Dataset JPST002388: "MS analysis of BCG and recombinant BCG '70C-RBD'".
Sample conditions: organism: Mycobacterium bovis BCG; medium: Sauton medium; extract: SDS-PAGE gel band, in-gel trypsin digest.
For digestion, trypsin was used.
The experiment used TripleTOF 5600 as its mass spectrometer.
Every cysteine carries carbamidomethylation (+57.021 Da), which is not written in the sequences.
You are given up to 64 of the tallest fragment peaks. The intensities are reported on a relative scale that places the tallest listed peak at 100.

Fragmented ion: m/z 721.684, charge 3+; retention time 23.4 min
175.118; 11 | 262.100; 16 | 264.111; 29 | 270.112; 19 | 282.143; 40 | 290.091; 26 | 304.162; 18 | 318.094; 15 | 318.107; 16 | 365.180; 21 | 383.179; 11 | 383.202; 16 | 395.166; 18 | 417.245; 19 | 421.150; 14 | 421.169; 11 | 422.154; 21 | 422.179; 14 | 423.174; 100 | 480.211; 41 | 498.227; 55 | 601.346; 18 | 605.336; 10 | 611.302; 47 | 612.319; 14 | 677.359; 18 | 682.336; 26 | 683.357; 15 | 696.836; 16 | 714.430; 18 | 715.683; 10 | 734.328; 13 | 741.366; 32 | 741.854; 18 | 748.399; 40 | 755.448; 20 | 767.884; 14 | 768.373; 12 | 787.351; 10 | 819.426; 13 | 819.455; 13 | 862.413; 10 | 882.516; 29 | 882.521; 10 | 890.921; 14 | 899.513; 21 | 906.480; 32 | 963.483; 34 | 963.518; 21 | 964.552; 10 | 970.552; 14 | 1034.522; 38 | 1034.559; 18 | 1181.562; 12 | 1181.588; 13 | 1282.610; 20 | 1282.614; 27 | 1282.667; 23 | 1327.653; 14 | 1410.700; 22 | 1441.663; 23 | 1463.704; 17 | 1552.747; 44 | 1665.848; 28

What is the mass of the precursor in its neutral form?
Take the m/z, subtract 1.00728, multiply what remains by 3, and you get 2162.030 Da.

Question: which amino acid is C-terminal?
R, arginine.

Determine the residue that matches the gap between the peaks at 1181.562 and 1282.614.
With a residue mass of 101.048, threonine (T) matches the gap of 101.052.

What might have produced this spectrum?
1) (-17.03)-QVATDLAAQTM(+15.99)AGSAAM(+15.99)LLER (confidence 99%)

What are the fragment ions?
175.118: y1
282.143: b3
304.162: y2
365.180: b4-H2O
417.245: y3
480.211: b5-H2O
498.227: b5
611.302: b6
677.359: y5
682.336: b7
696.836: y13-H2O++
715.683: p-H2O+++
741.366: y14++
748.399: y6
767.884: y15-H2O++
768.373: y15-NH3++
819.426: y7
890.921: y17++
906.480: y8
963.483: y9
1034.522: y10
1181.562: y11
1282.614: y12
1463.704: y14-H2O
1552.747: y15
1665.848: y16

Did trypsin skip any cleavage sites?
None.